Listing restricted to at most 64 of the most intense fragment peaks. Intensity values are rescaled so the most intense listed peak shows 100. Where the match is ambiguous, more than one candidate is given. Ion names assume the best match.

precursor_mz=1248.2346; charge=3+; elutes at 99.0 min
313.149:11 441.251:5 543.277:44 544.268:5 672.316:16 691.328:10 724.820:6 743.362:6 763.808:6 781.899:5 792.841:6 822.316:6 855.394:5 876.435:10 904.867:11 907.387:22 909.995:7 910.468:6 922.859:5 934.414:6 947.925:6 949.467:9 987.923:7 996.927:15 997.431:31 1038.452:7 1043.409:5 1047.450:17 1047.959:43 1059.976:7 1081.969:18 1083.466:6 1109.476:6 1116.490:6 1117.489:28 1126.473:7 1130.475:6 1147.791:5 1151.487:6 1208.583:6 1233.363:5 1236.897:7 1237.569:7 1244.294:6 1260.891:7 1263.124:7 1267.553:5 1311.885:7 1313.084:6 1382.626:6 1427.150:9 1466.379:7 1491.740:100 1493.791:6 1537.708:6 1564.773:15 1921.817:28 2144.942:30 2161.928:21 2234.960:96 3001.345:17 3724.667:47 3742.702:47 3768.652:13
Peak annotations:
  543.277 y5
  672.316 y6
  743.362 y7
  1491.740 y13
  781.899 y14^2
  934.414 b9
  1921.817 b18
  3742.702 precursor
Ranked matches:
  ILAEGGDDYSEGDEIDEIATSAPYIDIFAEPSDPK [0.60]
Measured neutral mass: 3741.682 Da

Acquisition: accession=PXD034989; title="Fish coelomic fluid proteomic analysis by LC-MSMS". Digestion protease: trypsin. What were the spectra measured on? timsTOF Pro.